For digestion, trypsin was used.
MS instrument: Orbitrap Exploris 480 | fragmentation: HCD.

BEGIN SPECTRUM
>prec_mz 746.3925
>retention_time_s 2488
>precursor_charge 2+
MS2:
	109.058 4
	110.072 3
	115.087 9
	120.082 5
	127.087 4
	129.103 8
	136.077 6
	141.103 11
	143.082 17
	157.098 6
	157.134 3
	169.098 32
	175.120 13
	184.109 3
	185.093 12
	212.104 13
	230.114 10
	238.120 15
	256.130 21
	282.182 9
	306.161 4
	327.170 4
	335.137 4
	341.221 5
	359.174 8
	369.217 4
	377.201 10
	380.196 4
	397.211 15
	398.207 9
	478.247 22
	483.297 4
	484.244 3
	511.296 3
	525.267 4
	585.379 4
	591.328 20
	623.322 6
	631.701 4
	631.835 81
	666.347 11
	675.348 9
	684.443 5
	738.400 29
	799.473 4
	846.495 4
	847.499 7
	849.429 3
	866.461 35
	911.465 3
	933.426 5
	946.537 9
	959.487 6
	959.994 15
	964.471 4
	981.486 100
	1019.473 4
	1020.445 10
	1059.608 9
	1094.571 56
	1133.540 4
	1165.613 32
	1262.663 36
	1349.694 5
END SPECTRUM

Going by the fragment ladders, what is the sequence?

The precursor has m/z 746.3925 and charge 2+, which gives a neutral mass of 1490.770 Da.

Here is the y series, read from the C-terminus and starting from water plus a proton (19.018):
y1 175.120: +156.102 = R
y2 306.161: +131.041 = M
y3 377.201: +71.040 = A
y4 478.247: +101.046 = T
y5 591.328: +113.081 = L/I
y6 738.400: +147.072 = F
y7 866.461: +128.061 = Q
y8 981.486: +115.025 = D
y9 1094.571: +113.085 = L/I
y10 1165.613: +71.042 = A
y11 1262.663: +97.050 = P
y12 1349.694: +87.031 = S
What is left from the last y ion to MH+: 142.08 = a mass that would fit A + A

b series (read from the N-terminus; start 1.007, a proton):
b2 143.082: +142.075 = a mass that would fit A + A
b3 230.114: +87.032 = S
b4 327.170: +97.056 = P
b5 398.207: +71.037 = A

Result: <142.075>SPALDQFLTAMR, incomplete where a mass is shown. L is written for L/I.

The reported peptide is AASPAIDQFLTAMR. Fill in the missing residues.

142.075: AA, 142.074 by calculation
Total: 1490.755 Da calculated, 1490.770 Da from the precursor.

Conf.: 0.99
Interpreted peaks: y1 (175.120), y2 (306.161), y3 (377.201), y4 (478.247), y5 (591.328), y6 (738.400), y7 (866.461), y8 (981.486), y9 (1094.571), y10 (1165.613), y11 (1262.663), y11++ (631.835), y12 (1349.694), y12++ (675.348), b2 (143.082), b3 (230.114), b4 (327.170), b5 (398.207), y7-NH3 (849.429), y11-NH3++ (623.322), y12-H2O++ (666.347), b3-H2O (212.104), b5-H2O (380.196), a2 (115.087), internal PA-CO (141.103), internal SP-CO (157.098), internal PA (169.098), internal SP (185.093), internal ASP-H2O (238.120), internal ASP (256.130), internal PAI (282.182), internal SPAI (369.217), internal PAID (397.211), internal PAIDQ (525.267), imm. F (120.082)
Probably mixed in: YNGVLFDVPTLVR, 2+, precursor 746.92. Ions: b3 (335.137), y5 (585.379), y6 (684.443), y7 (799.473), y8 (946.537)